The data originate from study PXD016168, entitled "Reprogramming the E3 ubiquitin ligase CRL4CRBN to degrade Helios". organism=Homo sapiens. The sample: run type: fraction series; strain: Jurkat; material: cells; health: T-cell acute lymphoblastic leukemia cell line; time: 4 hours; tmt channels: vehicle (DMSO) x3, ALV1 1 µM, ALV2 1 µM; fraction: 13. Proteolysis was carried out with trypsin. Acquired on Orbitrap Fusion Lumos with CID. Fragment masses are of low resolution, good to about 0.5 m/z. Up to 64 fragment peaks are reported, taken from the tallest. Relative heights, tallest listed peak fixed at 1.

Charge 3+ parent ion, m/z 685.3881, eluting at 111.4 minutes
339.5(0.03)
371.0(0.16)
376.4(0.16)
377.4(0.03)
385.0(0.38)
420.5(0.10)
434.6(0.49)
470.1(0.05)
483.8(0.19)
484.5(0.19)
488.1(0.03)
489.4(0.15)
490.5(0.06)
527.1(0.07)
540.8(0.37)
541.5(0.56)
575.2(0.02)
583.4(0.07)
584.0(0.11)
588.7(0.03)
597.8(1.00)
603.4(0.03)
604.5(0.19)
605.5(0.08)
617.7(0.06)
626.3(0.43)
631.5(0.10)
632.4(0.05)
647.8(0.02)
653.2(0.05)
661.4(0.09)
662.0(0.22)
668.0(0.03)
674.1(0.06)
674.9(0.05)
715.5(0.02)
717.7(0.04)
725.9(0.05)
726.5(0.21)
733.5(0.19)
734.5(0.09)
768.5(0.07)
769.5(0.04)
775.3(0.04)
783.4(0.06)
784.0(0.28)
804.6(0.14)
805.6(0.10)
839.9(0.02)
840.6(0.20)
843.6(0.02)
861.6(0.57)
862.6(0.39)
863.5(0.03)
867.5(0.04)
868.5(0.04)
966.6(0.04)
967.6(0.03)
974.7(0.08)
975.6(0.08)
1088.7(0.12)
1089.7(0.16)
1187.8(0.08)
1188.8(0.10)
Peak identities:
y1 +K(tmt): 376.4
y2 +L: 489.4
y3 +D: 604.5
y4 +E: 733.5
y5 +A: 804.6
y6 +G: 861.6
y7 +I: 974.7
y8 +N: 1088.7
y9 +V: 1187.8
b4: 631.5
b5 +H: 768.5
b5^2: 385.0
b6 +V: 867.5
b6^2: 434.6
b7 +V: 966.6
b7^2: 483.8
b8^2 +N: 540.8
b9^2 +I: 597.8
b10^2 +G: 626.3
b11^2 +A: 661.4
b12^2 +E: 725.9
y4-18: 715.5
y6-18: 843.6
a4: 603.4
y1 iso1: 377.4
y2 iso1: 490.5
y3 iso1: 605.5
b4 iso1: 632.4
y4 iso1: 734.5
b5 iso1: 769.5
y6 iso1: 862.6
Best hit: (tmt)-AIGC(cam)HVVNIGAEDLK(tmt) [firm, 99%]
Modified residues: a TMT 6/10/11-plex tag on the N-terminus, carbamidomethylation on C4 and a TMT 6/10/11-plex tag on K15 | Share of listed intensity explained: 64% | Cleavages seen: 11 of 14 | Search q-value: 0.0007 | Protein's organism: Homo sapiens | Measured neutral mass: 2053.142 Da | Specificity: one end was not made by the enzyme | Residues the ladder does not order: A1-C4